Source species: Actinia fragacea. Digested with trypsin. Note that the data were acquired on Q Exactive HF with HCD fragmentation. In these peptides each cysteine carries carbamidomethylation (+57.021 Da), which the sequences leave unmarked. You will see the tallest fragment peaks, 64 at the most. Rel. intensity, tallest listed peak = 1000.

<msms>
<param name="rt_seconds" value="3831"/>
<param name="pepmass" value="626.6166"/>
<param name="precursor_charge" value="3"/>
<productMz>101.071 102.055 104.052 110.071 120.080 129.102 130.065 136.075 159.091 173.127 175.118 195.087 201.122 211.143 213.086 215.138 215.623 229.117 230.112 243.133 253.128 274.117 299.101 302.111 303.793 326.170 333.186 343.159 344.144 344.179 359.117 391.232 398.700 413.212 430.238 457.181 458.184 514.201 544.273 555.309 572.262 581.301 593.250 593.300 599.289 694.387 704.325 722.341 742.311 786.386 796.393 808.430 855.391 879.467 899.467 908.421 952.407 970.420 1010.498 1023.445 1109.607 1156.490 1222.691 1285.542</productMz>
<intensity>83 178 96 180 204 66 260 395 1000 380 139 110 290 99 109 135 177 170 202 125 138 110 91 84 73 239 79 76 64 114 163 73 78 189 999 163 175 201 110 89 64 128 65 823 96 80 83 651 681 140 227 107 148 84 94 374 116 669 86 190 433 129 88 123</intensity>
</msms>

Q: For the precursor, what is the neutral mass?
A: Applying (m/z − 1.00728) × 3 yields 1876.828 Da.

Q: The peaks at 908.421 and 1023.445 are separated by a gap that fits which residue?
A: The spacing comes out at 115.024. That corresponds to aspartate (D), residue mass 115.027.

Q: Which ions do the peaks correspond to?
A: {"imm. E": 102.055, "imm. H": 110.071, "imm. F": 120.080, "imm. Y": 136.075, "imm. W": 159.091, "y1": 175.118, "b2": 195.087, "internal LD-28": 201.122, "y4^2": 215.623, "internal LD": 229.117, "internal DW-28": 274.117, "internal DW": 302.111, "y3": 333.186, "internal DLD": 344.144, "y4-17": 413.212, "y4": 430.238, "b4": 457.181, "b5": 514.201, "y5": 593.300, "y6-18": 704.325, "y6": 722.341, "b7": 742.311, "b8": 855.391, "y7": 908.421, "b9-18": 952.407, "b9": 970.420, "y8": 1023.445, "b10": 1156.490, "b11": 1285.542}

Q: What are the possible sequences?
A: HGFDGLDLDWEYPGTR
Certainty: 99%

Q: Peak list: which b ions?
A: b2, b4, b5, b7, b8, b9, b10 and b11.

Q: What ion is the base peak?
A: The peak at m/z 159.091 is assigned to imm. W, which represents the immonium ion of tryptophan.

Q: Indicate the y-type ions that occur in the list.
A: y1, y3, y4, y5, y6, y7 and y8.